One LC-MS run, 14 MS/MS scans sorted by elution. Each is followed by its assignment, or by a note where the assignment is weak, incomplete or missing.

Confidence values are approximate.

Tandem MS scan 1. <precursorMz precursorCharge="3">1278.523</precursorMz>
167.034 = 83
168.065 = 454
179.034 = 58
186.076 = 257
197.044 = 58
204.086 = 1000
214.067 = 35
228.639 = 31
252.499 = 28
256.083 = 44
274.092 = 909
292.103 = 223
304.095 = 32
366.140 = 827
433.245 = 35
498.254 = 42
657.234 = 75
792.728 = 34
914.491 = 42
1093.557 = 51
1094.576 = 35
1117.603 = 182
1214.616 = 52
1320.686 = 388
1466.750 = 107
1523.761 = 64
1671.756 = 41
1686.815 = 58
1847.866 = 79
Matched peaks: 168.065 (ox HexNAc-2H2O) | 186.076 (ox HexNAc-H2O) | 204.086 (ox HexNAc) | 274.092 (ox NeuAc-H2O) | 292.103 (ox NeuAc) | 366.140 (ox HexHexNAc) | 433.245 (y4) | 657.234 (ox HexHexNAcNeuAc) | 914.491 (b8) | 1117.603 (Y0) | 1320.686 (Y1) | 1466.750 (Y1+Fuc) | 1523.761 (Y2) | 1847.866 (Y4)
Putative peptide: VQPFN(HexNAc5Hex6Fuc1NeuAc2)VTQGK
Certainty: 0.90
Mods: an N-glycan of composition HexNAc5Hex6Fuc1NeuAc2 on N5 | Calculated monoisotopic mass: 3832.5553 Da | Explained intensity: 87%

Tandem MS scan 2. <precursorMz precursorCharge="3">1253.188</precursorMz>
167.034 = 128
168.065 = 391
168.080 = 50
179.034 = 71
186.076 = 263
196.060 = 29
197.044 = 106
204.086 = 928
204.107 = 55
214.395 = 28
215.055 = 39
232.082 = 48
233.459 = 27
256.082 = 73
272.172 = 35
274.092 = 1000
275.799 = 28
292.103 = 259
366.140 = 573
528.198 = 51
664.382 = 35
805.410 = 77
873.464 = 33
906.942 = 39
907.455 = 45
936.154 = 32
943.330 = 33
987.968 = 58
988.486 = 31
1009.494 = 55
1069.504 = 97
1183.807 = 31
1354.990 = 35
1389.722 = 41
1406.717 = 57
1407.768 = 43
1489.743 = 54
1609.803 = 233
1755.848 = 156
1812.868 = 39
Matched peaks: 168.065 (ox HexNAc-2H2O) | 186.076 (ox HexNAc-H2O) | 204.086 (ox HexNAc) | 272.172 (y2) | 274.092 (ox NeuAc-H2O) | 292.103 (ox NeuAc) | 366.140 (ox HexHexNAc) | 528.198 (ox Hex2HexNAc) | 664.382 (y5) | 805.410 (Y1^2) | 906.942 (Y2^2) | 987.968 (Y3^2) | 1009.494 (y8) | 1406.717 (Y0) | 1609.803 (Y1) | 1755.848 (Y1+Fuc) | 1812.868 (Y2)
Putative peptide: GLN(HexNAc4Hex5Fuc1NeuAc2)LTEDTYKPR
Certainty: 0.90
Mods: an N-glycan of composition HexNAc4Hex5Fuc1NeuAc2 on N3 | Calculated monoisotopic mass: 3756.5505 Da | Explained intensity: 79%

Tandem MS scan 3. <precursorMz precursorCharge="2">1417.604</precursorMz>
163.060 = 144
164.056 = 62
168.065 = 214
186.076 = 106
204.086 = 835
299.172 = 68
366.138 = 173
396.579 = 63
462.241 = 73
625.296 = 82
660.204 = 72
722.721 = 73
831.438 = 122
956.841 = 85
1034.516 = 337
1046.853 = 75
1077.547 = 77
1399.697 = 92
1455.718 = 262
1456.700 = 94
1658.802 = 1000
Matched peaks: 168.065 (ox HexNAc-2H2O) | 186.076 (ox HexNAc-H2O) | 204.086 (ox HexNAc) | 299.172 (b3) | 366.138 (ox HexHexNAc) | 462.241 (b4) | 625.296 (b5) | 831.438 (y7) | 1077.547 (b9) | 1455.718 (Y0) | 1658.802 (Y1)
Putative peptide: ALNYYPQN(HexNAc2Hex6)ITMK
Certainty: 0.90
Mods: an N-glycan of composition HexNAc2Hex6 on N8 | Calculated monoisotopic mass: 2833.1985 Da | Explained intensity: 73%

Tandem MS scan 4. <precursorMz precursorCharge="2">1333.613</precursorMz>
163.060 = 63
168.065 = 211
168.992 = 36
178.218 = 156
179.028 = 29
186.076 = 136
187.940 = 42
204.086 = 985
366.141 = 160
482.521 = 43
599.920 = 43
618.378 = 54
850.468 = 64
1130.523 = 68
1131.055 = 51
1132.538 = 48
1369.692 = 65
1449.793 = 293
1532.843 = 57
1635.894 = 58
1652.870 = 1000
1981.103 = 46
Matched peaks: -
Putative peptide: no reliable match

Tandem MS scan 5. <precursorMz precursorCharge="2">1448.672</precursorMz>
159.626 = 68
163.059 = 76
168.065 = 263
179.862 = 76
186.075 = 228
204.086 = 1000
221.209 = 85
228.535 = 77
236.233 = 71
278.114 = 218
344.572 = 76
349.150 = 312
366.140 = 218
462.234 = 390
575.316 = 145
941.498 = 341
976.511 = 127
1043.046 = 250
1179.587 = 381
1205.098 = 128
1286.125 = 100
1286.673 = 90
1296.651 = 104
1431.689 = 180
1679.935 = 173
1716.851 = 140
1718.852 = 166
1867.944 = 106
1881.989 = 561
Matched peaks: 168.065 (ox HexNAc-2H2O) | 186.075 (ox HexNAc-H2O) | 204.086 (ox HexNAc) | 278.114 (b2) | 349.150 (b3) | 366.140 (ox HexHexNAc) | 462.234 (b4) | 575.316 (b5) | 941.498 (Y1^2) | 976.511 (y9) | 1043.046 (Y2^2) | 1205.098 (Y4^2) | 1286.125 (Y5^2) | 1881.989 (Y1)
Putative peptide: NYAIIKPIGFN(HexNAc2Hex5)ETAK isolated at M+1
Certainty: 0.90
Mods: an N-glycan of composition HexNAc2Hex5 on N11 | Calculated monoisotopic mass: 2894.3319 Da | Explained intensity: 70%

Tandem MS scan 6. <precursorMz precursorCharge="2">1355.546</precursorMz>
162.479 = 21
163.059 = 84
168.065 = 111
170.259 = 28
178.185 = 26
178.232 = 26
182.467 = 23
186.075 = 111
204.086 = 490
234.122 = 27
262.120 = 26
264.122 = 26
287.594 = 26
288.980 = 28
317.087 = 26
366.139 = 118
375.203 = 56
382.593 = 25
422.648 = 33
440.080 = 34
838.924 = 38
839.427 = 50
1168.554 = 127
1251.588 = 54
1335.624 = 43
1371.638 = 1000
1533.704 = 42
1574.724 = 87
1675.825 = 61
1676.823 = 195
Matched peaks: 168.065 (ox HexNAc-2H2O) | 186.075 (ox HexNAc-H2O) | 204.086 (ox HexNAc) | 234.122 (a2) | 262.120 (b2) | 366.139 (ox HexHexNAc) | 375.203 (b3) | 1168.554 (Y0) | 1371.638 (Y1) | 1574.724 (Y2)
Putative peptide: NFIIN(HexNAc2Hex7)MTC(cam)R isolated at M+1
Certainty: 0.90
Mods: an N-glycan of composition HexNAc2Hex7 on N5 and carbamidomethylation on C8 | Calculated monoisotopic mass: 2708.0814 Da | Explained intensity: 71%

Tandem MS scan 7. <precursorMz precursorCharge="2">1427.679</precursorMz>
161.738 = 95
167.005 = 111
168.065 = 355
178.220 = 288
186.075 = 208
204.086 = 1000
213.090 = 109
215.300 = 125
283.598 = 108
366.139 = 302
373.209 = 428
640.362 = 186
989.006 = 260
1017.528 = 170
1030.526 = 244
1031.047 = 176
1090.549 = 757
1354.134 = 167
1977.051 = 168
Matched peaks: -
Putative peptide: no reliable match

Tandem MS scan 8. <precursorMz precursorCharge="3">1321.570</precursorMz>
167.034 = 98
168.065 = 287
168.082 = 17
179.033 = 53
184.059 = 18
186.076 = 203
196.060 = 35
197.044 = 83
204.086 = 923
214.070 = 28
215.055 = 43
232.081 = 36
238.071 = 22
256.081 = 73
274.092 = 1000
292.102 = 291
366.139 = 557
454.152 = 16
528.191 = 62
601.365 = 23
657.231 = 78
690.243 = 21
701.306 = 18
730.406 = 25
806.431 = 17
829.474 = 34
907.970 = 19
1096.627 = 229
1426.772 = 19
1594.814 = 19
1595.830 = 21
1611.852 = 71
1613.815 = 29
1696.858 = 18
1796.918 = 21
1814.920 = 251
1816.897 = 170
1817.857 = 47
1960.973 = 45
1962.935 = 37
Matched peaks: 168.065 (ox HexNAc-2H2O) | 186.076 (ox HexNAc-H2O) | 204.086 (ox HexNAc) | 274.092 (ox NeuAc-H2O) | 292.102 (ox NeuAc) | 366.139 (ox HexHexNAc) | 528.191 (ox Hex2HexNAc) | 601.365 (y6) | 657.231 (ox HexHexNAcNeuAc) | 730.406 (y7) | 806.431 (Y0^2) | 829.474 (y8) | 907.970 (Y1^2) | 1096.627 (y11) | 1426.772 (y14) | 1611.852 (Y0)
Putative peptide: ANTTQPGIVEGGQVLK carrying about 2351 Da of N-glycan of unsettled composition
Certainty: 0.90

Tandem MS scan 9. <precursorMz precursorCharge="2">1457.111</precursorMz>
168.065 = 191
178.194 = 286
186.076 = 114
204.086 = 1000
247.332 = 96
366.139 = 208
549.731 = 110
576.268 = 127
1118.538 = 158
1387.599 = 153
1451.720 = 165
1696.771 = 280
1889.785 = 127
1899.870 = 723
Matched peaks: 168.065 (ox HexNAc-2H2O) | 186.076 (ox HexNAc-H2O) | 204.086 (ox HexNAc) | 366.139 (ox HexHexNAc) | 576.268 (y5) | 1118.538 (y10) | 1451.720 (y13) | 1696.771 (Y0) | 1899.870 (Y1)
Putative peptide: N(HexNAc2Hex5)MSFVNDLTVTQDGR
Certainty: 0.90
Mods: an N-glycan of composition HexNAc2Hex5 on N1 | Calculated monoisotopic mass: 2912.2115 Da | Explained intensity: 79%

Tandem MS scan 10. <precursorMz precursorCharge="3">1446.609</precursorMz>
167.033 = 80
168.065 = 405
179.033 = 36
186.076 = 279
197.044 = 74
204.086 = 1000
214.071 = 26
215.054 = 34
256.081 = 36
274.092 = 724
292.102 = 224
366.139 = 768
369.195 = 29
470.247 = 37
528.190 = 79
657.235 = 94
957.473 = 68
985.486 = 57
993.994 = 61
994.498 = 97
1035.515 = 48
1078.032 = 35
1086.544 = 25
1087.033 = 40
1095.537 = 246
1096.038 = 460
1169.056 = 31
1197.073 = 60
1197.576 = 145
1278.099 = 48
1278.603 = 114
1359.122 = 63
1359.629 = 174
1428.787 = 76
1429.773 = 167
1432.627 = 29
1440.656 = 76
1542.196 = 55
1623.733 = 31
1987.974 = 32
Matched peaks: -
Putative peptide: none found

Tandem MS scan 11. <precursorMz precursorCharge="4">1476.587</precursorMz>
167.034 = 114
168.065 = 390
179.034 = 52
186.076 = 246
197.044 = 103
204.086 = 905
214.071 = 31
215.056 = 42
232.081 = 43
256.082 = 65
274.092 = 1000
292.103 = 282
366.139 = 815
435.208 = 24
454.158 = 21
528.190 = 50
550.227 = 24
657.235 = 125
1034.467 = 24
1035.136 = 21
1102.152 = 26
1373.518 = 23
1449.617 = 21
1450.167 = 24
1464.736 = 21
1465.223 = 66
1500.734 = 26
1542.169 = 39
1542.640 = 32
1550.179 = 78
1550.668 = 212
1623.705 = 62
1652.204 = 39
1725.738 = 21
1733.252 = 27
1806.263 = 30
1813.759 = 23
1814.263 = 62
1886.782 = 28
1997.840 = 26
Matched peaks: -
Putative peptide: not identified

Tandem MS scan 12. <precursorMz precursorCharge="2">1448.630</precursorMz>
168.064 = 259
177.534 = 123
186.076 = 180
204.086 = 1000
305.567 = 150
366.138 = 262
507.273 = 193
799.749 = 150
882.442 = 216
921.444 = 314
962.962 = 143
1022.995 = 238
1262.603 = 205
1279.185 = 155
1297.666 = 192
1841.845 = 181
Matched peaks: 168.064 (ox HexNAc-2H2O) | 186.076 (ox HexNAc-H2O) | 204.086 (ox HexNAc) | 366.138 (ox HexHexNAc) | 507.273 (y4) | 882.442 (y7) | 921.444 (Y0^2) | 1022.995 (Y1^2) | 1297.666 (y11)
Putative peptide: TPMTN(HexNAc2Hex4)SSIQFLDNAFR
Certainty: 0.90
Mods: an N-glycan of composition HexNAc2Hex4 on N5 | Calculated monoisotopic mass: 2895.2478 Da | Explained intensity: 72%

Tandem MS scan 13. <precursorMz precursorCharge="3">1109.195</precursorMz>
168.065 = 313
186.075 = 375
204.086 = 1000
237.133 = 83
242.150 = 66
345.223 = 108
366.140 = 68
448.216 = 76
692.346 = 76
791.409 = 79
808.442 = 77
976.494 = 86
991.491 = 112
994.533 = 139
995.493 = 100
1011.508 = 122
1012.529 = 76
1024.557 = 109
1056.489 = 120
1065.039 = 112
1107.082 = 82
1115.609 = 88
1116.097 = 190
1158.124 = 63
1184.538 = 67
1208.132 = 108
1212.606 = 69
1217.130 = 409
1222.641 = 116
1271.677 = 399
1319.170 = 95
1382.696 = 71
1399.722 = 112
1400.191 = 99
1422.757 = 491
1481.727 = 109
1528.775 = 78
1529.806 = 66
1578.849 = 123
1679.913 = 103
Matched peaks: 168.065 (ox HexNAc-2H2O) | 186.075 (ox HexNAc-H2O) | 204.086 (ox HexNAc) | 366.140 (ox HexHexNAc) | 692.346 (b7-NH3) | 791.409 (b8-NH3) | 808.442 (b8) | 976.494 (b18-NH3^2) | 1115.609 (Y0^2) | 1212.606 (y10) | 1217.130 (Y1^2) | 1399.722 (Y3^2) | 1422.757 (y12) | 1578.849 (y14) | 1679.913 (y15)
Putative peptide: LN(HexNAc3Hex3)VSHTGVPLGEEYILVFSR
Certainty: 0.90
Mods: an N-glycan of composition HexNAc3Hex3 on N2 | Calculated monoisotopic mass: 3324.5760 Da | Explained intensity: 56%

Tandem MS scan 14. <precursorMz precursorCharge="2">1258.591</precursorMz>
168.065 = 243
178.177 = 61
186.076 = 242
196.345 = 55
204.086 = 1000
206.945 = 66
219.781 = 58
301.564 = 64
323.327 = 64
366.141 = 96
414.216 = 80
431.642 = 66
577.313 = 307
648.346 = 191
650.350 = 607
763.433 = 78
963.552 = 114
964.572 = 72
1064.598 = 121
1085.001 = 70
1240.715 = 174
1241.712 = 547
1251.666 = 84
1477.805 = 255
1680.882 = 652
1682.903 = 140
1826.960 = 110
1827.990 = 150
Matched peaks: 168.065 (ox HexNAc-2H2O) | 186.076 (ox HexNAc-H2O) | 204.086 (ox HexNAc) | 366.141 (ox HexHexNAc) | 414.216 (b3) | 650.350 (y6) | 763.433 (y7) | 963.552 (y9) | 1064.598 (y10) | 1477.805 (Y0) | 1680.882 (Y1)
Putative peptide: LN(HexNAc2Hex3Fuc1)WTSLLPASFTK
Certainty: 0.90
Mods: an N-glycan of composition HexNAc2Hex3Fuc1 on N2 | Calculated monoisotopic mass: 2515.1728 Da | Explained intensity: 60%

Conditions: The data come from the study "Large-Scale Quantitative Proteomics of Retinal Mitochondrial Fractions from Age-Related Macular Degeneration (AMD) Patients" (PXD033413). Sample organism: Homo sapiens. Conditions of this sample: material: retinal pigment epithelium, organelle-enriched fraction; clinical group: no AMD (Minnesota Grading System stage 1). Peptides were produced with trypsin as the protease. Data acquired on Orbitrap Fusion Lumos.